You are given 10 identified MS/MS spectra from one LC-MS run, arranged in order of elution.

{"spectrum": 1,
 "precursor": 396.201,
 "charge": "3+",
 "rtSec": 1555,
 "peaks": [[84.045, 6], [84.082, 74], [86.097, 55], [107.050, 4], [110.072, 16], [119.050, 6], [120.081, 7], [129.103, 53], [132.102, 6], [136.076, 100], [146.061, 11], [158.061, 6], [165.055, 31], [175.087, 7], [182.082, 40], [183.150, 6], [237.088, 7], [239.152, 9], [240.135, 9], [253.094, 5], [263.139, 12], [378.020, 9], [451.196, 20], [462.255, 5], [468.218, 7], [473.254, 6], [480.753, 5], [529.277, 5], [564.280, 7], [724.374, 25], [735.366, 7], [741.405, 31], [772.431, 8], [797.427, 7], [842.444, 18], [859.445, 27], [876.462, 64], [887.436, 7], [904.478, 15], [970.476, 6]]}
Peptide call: KVRENNYTY
Certainty: probable, 90%
Formula: C52H79N15O17
Share of listed intensity explained: 40%
Ion assignments: 84.045 = immonium E-H2O; 84.082 = immonium K-NH3; 136.076 = immonium Y; 182.082 = y1; 724.374 = b6-NH3; 741.405 = b6; 887.436 = b7-NH3; 904.478 = b7

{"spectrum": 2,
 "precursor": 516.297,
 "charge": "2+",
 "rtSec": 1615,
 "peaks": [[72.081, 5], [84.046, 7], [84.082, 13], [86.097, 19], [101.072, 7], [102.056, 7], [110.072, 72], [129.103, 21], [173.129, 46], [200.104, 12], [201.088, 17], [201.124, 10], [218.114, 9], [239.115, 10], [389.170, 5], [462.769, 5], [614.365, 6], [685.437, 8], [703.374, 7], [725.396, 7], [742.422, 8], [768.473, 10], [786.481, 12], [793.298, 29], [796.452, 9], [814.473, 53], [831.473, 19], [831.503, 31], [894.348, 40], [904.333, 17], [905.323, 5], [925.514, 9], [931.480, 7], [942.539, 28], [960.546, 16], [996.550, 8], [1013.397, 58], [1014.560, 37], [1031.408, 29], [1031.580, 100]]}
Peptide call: SLKRSLEQA
Certainty: confident, 99%
Formula: C43H78N14O15
Share of listed intensity explained: 48%
Ion assignments: 84.046 = immonium E-H2O; 84.082 = immonium K-NH3; 86.097 = immonium L/I; 101.072 = immonium Q; 102.056 = immonium E; 173.129 = a2; 200.104 = y2-H2O; 201.088 = y2-NH3; 201.124 = b2; 218.114 = y2; 462.769 = b8-H2O++; 685.437 = b6; 703.374 = y6; 786.481 = a7; 814.473 = b7; 831.473 = y7; 925.514 = b8-NH3; 942.539 = b8; 1031.580 = precursor

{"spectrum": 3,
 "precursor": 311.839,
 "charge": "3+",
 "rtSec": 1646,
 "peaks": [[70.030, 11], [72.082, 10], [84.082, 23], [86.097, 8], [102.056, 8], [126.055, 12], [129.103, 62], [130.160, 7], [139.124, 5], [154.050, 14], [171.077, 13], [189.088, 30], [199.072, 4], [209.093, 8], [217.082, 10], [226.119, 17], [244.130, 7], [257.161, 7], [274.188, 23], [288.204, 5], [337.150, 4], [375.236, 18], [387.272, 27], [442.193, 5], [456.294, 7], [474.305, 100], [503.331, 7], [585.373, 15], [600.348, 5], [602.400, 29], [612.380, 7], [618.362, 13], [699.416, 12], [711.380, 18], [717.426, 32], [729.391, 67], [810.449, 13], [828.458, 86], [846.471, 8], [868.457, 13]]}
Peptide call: SEDKSIRV
Certainty: confident, 99%
Formula: C38H68N12O15
Share of listed intensity explained: 58%
Ion assignments: 72.082 = immonium V; 84.082 = immonium K-NH3; 86.097 = immonium L/I; 102.056 = immonium E; 189.088 = a2; 199.072 = b2-H2O; 217.082 = b2; 244.130 = int DK; 257.161 = y2-NH3; 274.188 = y2; 387.272 = y3; 442.193 = b4-H2O; 456.294 = y4-H2O; 474.305 = y4; 585.373 = y5-NH3; 602.400 = y5; 699.416 = y6-H2O; 717.426 = y6; 828.458 = y7-H2O; 846.471 = y7

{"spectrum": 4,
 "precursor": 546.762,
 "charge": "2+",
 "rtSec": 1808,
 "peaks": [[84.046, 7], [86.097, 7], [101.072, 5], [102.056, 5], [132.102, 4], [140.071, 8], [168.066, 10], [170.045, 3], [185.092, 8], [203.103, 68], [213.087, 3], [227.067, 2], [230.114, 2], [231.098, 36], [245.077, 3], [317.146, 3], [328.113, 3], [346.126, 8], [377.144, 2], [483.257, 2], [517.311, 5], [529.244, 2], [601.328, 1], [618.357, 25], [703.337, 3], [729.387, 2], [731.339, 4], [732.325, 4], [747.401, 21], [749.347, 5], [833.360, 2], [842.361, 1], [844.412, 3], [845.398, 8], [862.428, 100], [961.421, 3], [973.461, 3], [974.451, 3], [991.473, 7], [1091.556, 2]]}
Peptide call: TEDETRTQI
Certainty: confident, 99%
Formula: C43H73N13O20
Share of listed intensity explained: 87%
Ion assignments: 84.046 = immonium E-H2O; 86.097 = immonium L/I; 101.072 = immonium Q; 102.056 = immonium E; 132.102 = y1; 203.103 = a2; 213.087 = b2-H2O; 227.067 = int ED-H2O; 230.114 = int TQ; 231.098 = b2; 245.077 = int ED; 328.113 = b3-H2O; 346.126 = b3; 517.311 = y4; 601.328 = y5-NH3; 618.357 = y5; 729.387 = y6-H2O; 732.325 = b6; 747.401 = y6; 833.360 = b7; 844.412 = y7-H2O; 845.398 = y7-NH3; 862.428 = y7; 961.421 = b8; 973.461 = y8-H2O; 974.451 = y8-NH3; 991.473 = y8

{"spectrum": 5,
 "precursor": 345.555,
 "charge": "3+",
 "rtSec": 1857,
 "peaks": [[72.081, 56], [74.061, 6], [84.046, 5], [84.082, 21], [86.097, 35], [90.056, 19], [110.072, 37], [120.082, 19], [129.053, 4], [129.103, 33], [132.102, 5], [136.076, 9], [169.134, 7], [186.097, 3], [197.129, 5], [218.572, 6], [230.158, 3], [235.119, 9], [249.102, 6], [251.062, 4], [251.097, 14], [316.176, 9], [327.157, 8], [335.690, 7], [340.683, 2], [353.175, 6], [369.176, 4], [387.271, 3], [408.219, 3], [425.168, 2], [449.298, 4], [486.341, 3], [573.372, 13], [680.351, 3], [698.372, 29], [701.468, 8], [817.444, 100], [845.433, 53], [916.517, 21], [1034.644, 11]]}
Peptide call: HPVKSVRVL
Certainty: confident, 99%
Formula: C47H83N15O11
Share of listed intensity explained: 36%
Ion assignments: 72.081 = immonium V; 84.082 = immonium K-NH3; 86.097 = immonium L/I; 110.072 = immonium H; 132.102 = y1; 235.119 = b2; 316.176 = b3-H2O; 387.271 = y3; 449.298 = y8++; 486.341 = y4; 573.372 = y5; 701.468 = y6; 1034.644 = precursor

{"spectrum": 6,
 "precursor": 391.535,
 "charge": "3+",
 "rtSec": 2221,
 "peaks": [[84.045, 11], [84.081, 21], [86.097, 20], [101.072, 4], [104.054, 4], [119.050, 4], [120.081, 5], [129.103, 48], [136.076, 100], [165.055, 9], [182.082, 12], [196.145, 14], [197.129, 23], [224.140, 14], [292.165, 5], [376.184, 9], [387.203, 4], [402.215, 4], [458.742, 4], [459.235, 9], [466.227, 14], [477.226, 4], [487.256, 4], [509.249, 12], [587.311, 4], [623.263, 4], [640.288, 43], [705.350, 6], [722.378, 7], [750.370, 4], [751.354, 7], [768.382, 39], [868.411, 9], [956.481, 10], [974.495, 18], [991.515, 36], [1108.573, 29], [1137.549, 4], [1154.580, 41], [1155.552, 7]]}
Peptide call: QLYKMRNGY
Certainty: confident, 99%
Formula: C52H81N15O14S
Share of listed intensity explained: 64%
Ion assignments: 84.045 = immonium Q-NH3; 84.081 = immonium K-NH3; 86.097 = immonium L/I; 101.072 = a1; 104.054 = immonium M; 136.076 = immonium Y; 182.082 = y1; 224.140 = b2-H2O; 292.165 = int YK; 376.184 = y6-NH3++; 387.203 = b3-H2O; 402.215 = b6-NH3++; 458.742 = b7-H2O++; 459.235 = b7-NH3++; 466.227 = y7++; 487.256 = b8-H2O++; 509.249 = y4; 623.263 = y5-NH3; 640.288 = y5; 751.354 = y6-NH3; 768.382 = y6; 974.495 = b8-NH3; 991.515 = b8

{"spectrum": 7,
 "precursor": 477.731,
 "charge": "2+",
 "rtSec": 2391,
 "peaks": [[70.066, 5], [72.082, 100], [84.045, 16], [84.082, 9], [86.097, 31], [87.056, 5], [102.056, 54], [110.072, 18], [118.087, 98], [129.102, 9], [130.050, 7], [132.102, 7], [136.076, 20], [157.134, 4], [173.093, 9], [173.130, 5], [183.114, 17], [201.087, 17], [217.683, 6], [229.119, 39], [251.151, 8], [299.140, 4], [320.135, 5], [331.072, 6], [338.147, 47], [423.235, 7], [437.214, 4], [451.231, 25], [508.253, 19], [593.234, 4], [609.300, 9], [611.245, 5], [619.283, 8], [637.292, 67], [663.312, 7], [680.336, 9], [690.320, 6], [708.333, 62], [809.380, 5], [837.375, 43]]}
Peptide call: AEHLGEAEV
Certainty: confident, 99%
Formula: C40H63N11O16
Share of listed intensity explained: 86%
Ion assignments: 72.082 = immonium V; 84.045 = immonium E-H2O; 86.097 = immonium L/I; 102.056 = immonium E; 110.072 = immonium H; 118.087 = y1; 173.093 = a2; 201.087 = b2; 229.119 = y2-H2O; 251.151 = int HL; 320.135 = b3-H2O; 338.147 = b3; 423.235 = a4; 437.214 = int EHLG; 451.231 = b4; 508.253 = b5; 609.300 = a6; 619.283 = b6-H2O; 637.292 = b6; 680.336 = a7; 690.320 = b7-H2O; 708.333 = b7; 809.380 = a8; 837.375 = b8

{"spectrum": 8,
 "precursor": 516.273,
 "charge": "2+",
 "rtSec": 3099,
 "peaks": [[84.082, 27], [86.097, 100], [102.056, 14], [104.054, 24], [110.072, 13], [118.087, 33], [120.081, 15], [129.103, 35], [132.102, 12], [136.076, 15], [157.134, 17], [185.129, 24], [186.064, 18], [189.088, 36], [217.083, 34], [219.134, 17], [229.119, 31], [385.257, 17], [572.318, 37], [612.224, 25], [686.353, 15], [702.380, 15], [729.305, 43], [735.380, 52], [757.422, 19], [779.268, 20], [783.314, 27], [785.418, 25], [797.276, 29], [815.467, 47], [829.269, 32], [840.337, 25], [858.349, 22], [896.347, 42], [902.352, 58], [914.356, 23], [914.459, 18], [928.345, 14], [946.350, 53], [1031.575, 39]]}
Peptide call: SELERAVEV
Certainty: confident, 99%
Formula: C43H74N12O17
Share of listed intensity explained: 33%
Ion assignments: 86.097 = immonium L/I; 102.056 = immonium E; 118.087 = y1; 189.088 = a2; 217.083 = b2; 229.119 = y2-H2O; 686.353 = b6; 702.380 = y6; 757.422 = a7; 785.418 = b7; 815.467 = y7; 914.459 = b8

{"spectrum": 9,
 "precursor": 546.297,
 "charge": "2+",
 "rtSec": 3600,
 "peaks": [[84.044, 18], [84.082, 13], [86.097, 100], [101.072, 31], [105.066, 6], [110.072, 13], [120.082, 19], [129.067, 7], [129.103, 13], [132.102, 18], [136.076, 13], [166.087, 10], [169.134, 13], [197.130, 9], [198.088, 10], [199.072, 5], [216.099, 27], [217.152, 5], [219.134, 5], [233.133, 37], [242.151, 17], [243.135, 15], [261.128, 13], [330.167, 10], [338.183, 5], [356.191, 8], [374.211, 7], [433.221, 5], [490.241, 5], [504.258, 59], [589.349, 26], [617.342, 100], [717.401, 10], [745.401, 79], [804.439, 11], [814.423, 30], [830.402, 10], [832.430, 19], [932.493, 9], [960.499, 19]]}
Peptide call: REFAIQSQI
Certainty: confident, 99%
Formula: C48H78N14O15
Share of listed intensity explained: 76%
Ion assignments: 84.044 = immonium E-H2O; 86.097 = immonium L/I; 101.072 = immonium Q; 120.082 = immonium F; 132.102 = y1; 198.088 = int QS-H2O; 216.099 = int QS; 242.151 = y2-H2O; 243.135 = y2-NH3; 330.167 = y3-NH3; 433.221 = b3; 504.258 = b4; 589.349 = a5; 617.342 = b5; 717.401 = a6; 745.401 = b6; 804.439 = a7; 814.423 = b7-H2O; 832.430 = b7; 932.493 = a8; 960.499 = b8

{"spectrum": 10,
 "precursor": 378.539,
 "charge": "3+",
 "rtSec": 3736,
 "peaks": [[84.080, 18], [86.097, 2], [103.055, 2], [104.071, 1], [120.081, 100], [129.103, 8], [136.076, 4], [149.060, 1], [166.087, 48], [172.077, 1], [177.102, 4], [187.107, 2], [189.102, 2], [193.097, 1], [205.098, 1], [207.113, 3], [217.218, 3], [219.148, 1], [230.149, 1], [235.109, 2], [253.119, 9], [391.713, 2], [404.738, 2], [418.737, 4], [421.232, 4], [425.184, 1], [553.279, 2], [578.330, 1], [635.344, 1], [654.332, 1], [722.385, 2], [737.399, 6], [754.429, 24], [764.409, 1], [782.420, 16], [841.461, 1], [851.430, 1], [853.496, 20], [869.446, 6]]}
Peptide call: KTKGYGFVSF
Certainty: confident, 99%
Formula: C55H80N12O14
Share of listed intensity explained: 76%
Ion assignments: 84.080 = immonium K-NH3; 120.081 = immonium F; 136.076 = immonium Y; 166.087 = y1; 177.102 = int GF-CO; 187.107 = int VS; 205.098 = int GF; 230.149 = b2; 235.109 = y2-H2O; 253.119 = y2; 391.713 = b7++; 425.184 = int GYGF; 578.330 = b5; 635.344 = b6; 754.429 = a7; 764.409 = b7-H2O; 782.420 = b7

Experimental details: The origin of the sample is Homo sapiens. Conditions of this sample: extract: MHC class I immunoprecipitated peptides. Digestion: none; peptides measured without protease treatment. Acquired on orbitrap.